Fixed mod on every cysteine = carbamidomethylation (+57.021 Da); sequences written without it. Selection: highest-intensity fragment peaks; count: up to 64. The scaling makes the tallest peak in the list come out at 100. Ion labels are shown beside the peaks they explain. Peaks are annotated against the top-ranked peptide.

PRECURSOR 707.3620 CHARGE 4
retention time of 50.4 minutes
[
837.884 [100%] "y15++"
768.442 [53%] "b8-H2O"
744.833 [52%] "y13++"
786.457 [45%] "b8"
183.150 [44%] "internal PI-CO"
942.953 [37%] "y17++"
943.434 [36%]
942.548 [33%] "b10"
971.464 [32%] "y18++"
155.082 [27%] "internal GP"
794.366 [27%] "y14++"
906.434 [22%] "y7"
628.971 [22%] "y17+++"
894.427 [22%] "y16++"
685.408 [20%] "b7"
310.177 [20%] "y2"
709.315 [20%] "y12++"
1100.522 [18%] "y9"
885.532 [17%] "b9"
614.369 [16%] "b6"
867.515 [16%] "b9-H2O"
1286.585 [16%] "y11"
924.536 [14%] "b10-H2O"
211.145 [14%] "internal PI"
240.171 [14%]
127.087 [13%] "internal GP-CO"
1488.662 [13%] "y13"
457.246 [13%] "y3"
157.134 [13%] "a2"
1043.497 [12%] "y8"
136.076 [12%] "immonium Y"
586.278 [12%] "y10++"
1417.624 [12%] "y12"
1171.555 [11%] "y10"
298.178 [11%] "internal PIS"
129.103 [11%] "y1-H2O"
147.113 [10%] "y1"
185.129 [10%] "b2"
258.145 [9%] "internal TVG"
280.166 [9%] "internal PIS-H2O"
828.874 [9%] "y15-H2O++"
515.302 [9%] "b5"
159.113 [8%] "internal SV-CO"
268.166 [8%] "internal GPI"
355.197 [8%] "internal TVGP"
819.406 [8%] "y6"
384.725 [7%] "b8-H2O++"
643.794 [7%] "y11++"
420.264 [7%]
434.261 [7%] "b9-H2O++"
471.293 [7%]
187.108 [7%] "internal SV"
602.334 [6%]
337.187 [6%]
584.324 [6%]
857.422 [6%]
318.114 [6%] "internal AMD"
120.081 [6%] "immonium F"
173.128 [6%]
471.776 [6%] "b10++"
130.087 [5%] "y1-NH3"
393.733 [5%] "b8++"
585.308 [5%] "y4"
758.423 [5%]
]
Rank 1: ALMKAVATVGPISVAMDAGHSSFQFYK (confidence 99%)
Formula: C128H200N32O36S2
Error: -2.0 ppm
Backbone bonds with an ion: 22 of 26
Protein match: Cathepsin L2 (CTSV, O60911)
Location: 235-261
Stretches of unproven order: A1-L2, M3-A5, S22-F23

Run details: Organism: Homo sapiens. Digestion protease: trypsin. The experiment used HCD for fragmentation.